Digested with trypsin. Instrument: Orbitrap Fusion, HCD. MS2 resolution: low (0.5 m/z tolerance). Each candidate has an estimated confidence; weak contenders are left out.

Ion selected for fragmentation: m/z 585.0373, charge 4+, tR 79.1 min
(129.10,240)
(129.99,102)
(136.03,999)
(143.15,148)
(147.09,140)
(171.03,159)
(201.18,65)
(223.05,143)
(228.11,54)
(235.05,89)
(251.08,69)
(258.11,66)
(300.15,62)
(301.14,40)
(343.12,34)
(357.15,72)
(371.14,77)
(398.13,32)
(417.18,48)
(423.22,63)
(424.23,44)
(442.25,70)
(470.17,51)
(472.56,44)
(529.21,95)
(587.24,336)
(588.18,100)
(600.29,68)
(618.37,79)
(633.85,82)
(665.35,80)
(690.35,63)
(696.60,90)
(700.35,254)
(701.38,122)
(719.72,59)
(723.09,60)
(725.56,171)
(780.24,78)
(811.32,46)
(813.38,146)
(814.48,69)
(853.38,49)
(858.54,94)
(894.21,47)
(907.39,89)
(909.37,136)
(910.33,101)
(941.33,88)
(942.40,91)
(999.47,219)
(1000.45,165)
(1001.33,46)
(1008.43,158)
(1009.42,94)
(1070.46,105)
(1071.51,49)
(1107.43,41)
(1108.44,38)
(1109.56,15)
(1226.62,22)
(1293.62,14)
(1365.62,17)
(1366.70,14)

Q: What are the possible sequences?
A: YSGNEAHDVEKVVEDIEYLK
Probability correct: 0.99

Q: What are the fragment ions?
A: y1-H2O+ (129.10) | immonium Y (136.03) | y1+ (147.09) | a2+ (223.05) | b2+ (251.08) | y3+ (423.22) | y10++ (618.37) | y18+++ (696.60) | y6+ (780.24) | y14++ (858.54) | y15++ (894.21) | y7+ (909.37) | y7+ 13C (910.33) | y8+ (1008.43) | y8+ 13C (1009.42) | y9+ (1107.43)

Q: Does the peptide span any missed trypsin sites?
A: 1 missed, following K11.

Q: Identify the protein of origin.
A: NADH dehydrogenase [ubiquinone] 1 alpha subcomplex subunit 10, mitochondrial (ndufa10.S, Q6NTQ9), residues 254 to 273.

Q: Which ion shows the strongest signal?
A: The ion immonium Y accounts for m/z 136.03: the immonium ion of tyrosine.